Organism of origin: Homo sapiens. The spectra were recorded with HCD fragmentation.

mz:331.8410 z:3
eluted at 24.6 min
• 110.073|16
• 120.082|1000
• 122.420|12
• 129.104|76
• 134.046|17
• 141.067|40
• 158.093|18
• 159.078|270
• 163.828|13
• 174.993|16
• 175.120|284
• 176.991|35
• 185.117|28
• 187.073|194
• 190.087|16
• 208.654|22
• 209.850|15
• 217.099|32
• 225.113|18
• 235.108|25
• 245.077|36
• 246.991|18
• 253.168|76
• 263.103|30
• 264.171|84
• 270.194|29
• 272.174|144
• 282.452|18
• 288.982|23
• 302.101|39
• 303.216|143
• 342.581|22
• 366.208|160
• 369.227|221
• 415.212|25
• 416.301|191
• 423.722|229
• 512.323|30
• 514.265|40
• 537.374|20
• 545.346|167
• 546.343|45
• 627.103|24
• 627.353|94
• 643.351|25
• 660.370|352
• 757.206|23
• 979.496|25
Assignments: y1 at 175.120, y2 at 303.216, y3 at 416.301, y3^2+ at 208.654, y4 at 545.346, y5 at 660.370, y6^2+ at 366.208, y7^2+ at 423.722, b2 at 263.103, y1-NH3 at 158.093, y4-H2O^2+ at 264.171, y5-NH3 at 643.351, y7-NH3^2+ at 415.212, a2 at 235.108, int(DA-CO) at 159.078, int(DA) at 187.073, int(DE) at 245.077, int(DAD) at 302.101, immonium F at 120.082
Possible identities:
1) FDADEIKR, confident
Elemental formula: C43H68N12O15 | Mass error: +8.5 ppm | Share of listed intensity explained: 74% | Bond coverage: 7 of 7 | Organism: Homo sapiens | Neutral mass: 992.501 Da | Stretches of unproven order: none